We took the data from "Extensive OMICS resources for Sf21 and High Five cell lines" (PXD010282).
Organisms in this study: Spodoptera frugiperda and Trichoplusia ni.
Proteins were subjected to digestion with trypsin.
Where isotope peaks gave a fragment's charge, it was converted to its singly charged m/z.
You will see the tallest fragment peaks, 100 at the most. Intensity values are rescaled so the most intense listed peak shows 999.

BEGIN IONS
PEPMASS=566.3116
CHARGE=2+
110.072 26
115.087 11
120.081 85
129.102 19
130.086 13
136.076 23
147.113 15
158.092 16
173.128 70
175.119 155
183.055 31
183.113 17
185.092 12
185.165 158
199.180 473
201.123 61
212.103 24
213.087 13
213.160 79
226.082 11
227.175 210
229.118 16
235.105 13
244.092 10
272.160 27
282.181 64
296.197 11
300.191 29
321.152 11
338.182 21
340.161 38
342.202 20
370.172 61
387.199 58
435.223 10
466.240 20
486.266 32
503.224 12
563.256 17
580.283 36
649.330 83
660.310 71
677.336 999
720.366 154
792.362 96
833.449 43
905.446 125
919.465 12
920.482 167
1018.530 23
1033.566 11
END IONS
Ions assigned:
175.12: y1
338.18: y2
466.24: y3
580.28: y4
677.34: y5
792.36: y6
905.45: y7
1018.53: y8
227.18: b2
158.09: y1-NH3
321.15: y2-NH3
563.26: y4-NH3
660.31: y5-NH3
199.18: a2
185.09: internal-DP-CO
201.12: internal-LD-CO
212.10: internal-PN
213.09: internal-DP
229.12: internal-LD
340.16: internal-PNQ
342.20: internal-LLD
503.22: internal-PNQY
136.08: immonium Y
Putative IDs:
1. LLLDPNQYR (confidence 0.99)
Formula: C51H82N14O15; Intensity explained: 65%